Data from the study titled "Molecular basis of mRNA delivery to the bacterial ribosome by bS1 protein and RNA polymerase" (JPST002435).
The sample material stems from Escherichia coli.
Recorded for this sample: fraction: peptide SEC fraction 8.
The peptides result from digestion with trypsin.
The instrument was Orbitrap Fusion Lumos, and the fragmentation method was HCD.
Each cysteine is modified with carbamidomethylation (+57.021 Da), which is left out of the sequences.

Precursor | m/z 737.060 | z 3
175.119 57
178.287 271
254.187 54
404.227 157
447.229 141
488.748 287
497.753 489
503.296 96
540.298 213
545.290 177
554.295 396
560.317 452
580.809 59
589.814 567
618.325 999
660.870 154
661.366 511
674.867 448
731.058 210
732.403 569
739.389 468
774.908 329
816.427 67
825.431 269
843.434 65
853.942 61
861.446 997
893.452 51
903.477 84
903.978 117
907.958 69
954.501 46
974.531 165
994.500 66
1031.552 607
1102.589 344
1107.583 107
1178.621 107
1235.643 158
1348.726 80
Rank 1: IIREHEDTLAGIEATGVTQR
Posterior probability: 99%
Mods: none | Calculated monoisotopic mass: 2208.1499 Da | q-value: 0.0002 | Protein: Protein YciN (yciN, P0AB63) | Taxon: Escherichia coli
Explained peaks: 618.325 b11^2+ | 861.446 y8 | 1031.552 y10 | 732.403 y7 | 589.814 b10^2+ | 661.366 y6 | 497.753 b8^2+ | 739.389 b13^2+ | 560.317 y5 | 674.867 b12^2+ | 554.295 b9^2+ | 1102.589 y11 | 774.908 b14^2+ | 488.748 b8-H2O^2+ | 825.431 b15^2+ | 731.058 p-H2O^3+ | 545.290 b9-H2O^2+ | 974.531 y9 | 1235.643 b11 | 404.227 y3 | 447.229 b7^2+ | 903.978 b17^2+ isotope | 1178.621 b10 | 1107.583 b9 | 503.296 y4 | 903.477 b17^2+ | 1348.726 b12 | 816.427 b15-H2O^2+ | 994.500 b8 | 843.434 y8-H2O | 853.942 b16^2+ | 580.809 b10-H2O^2+ | 175.119 y1 | 893.452 b7